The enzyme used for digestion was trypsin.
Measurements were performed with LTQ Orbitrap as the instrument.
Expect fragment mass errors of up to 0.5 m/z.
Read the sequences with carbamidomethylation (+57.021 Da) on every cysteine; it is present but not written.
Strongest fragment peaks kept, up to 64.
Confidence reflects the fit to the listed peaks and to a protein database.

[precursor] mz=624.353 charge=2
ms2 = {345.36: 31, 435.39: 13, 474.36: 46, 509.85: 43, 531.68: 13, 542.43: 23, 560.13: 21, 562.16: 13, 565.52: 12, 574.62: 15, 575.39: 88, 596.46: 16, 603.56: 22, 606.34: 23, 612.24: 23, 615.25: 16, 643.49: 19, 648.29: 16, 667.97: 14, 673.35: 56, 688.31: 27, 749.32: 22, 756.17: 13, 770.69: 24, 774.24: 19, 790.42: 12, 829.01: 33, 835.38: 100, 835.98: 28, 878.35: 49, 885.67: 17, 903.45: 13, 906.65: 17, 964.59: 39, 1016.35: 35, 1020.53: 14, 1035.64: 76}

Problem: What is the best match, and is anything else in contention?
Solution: VLAEFITELGR
Confidence: 0.99

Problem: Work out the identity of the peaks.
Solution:
* 345.36 = y3
* 474.36 = y4
* 560.13 = b5
* 575.39 = y5
* 615.25 = prec-H2O²⁺
* 673.35 = b6
* 688.31 = y6
* 774.24 = b7
* 835.38 = y7
* 903.45 = b8
* 964.59 = y8
* 1016.35 = b9
* 1035.64 = y9

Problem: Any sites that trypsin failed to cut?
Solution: No site was missed.

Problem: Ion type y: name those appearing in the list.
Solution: y3, y4, y5, y6, y7, y8 and y9.

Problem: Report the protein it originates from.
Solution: RNA helicase (OSJNBa0010K08.27, Q6K4U8), residues 41 to 51 (shared; other genes: 1).